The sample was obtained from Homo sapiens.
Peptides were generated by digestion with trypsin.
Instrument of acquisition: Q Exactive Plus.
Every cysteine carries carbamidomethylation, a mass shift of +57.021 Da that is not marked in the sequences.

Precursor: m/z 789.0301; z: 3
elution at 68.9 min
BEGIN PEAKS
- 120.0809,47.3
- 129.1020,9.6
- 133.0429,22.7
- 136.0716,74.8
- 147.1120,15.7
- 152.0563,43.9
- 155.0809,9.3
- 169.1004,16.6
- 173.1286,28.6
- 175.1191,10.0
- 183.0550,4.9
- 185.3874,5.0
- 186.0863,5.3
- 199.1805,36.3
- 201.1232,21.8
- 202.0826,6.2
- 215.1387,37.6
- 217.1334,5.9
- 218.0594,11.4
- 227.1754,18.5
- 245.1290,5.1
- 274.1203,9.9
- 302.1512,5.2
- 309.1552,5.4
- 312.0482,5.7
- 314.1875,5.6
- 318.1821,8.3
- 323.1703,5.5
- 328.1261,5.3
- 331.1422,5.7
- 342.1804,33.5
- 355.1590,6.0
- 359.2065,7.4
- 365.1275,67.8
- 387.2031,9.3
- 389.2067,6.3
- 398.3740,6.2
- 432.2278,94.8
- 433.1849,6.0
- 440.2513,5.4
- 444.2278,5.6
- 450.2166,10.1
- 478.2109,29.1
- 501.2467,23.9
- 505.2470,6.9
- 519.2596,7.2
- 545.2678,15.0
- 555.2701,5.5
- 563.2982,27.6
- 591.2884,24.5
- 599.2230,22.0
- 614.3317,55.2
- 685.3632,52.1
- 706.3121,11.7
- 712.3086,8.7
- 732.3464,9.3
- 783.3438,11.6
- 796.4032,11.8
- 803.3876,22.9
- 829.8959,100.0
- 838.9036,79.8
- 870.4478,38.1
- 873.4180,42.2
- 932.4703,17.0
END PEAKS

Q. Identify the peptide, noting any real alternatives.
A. LLCGFPPFYSNTGQAIS[Phospho]PGMK
Estimated confidence: 99%

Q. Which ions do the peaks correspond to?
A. imm F 120.0809 | y1-H2O 129.1020 | imm C(cam) 133.0429 | y1 147.1120 | internal PG 155.0809 | internal GQ 186.0863 | a2 199.1805 | internal SN 202.0826 | internal FP-CO 217.1334 | internal CG 218.0594 | b2 227.1754 | internal FP 245.1290 | internal LC 274.1203 | internal GFP 302.1512 | internal LCG 331.1422 | internal FPP 342.1804 | a3 359.2065 | internal CGF 365.1275 | b3 387.2031 | y4 432.2278 | b4 444.2278 | internal LCGF 478.2109 | y5-H3PO4 501.2467 | internal PPFY 505.2470 | a5 563.2982 | b5 591.2884 | y5 599.2230 | y6-H3PO4 614.3317 | y7-H3PO4 685.3632 | y6 712.3086 | y7 783.3438 | y16-H3PO4^2 838.9036 | y9-H3PO4 870.4478 | b8 932.4703

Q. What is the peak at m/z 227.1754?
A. The ion b2 accounts for m/z 227.1754: the first 2 residues (LL), charge 1+.